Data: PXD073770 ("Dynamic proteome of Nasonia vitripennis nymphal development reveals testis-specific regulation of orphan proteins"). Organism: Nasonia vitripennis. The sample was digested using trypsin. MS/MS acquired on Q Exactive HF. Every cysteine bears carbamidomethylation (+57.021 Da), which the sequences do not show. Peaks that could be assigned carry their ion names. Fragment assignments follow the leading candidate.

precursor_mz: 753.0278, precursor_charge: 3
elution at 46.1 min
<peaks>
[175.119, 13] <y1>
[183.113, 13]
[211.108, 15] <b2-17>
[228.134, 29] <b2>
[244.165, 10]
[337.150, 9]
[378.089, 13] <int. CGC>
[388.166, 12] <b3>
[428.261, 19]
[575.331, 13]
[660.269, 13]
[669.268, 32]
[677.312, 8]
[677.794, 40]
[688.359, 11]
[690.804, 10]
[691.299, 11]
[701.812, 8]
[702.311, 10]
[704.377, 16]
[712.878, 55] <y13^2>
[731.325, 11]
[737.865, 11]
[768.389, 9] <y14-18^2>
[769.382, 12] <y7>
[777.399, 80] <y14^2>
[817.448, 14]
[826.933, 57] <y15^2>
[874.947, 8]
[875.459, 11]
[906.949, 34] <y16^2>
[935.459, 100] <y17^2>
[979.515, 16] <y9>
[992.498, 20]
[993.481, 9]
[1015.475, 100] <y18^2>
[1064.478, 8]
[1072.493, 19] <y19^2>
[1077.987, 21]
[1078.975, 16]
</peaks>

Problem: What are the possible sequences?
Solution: LNCGCVESTTRPIFTTTSGR, probability 0.99

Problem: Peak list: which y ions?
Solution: y1, y7, y9, y13, y14, y15, y16, y17, y18 and y19.

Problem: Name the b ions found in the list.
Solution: b2 and b3.

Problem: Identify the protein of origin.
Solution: Uncharacterized protein (A0A7M7GC66), residues 240 to 259.

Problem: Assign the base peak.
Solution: That's y18^2 at m/z 1015.475, in other words the last 18 residues (CGCVESTTRPIFTTTSGR), charge 2+.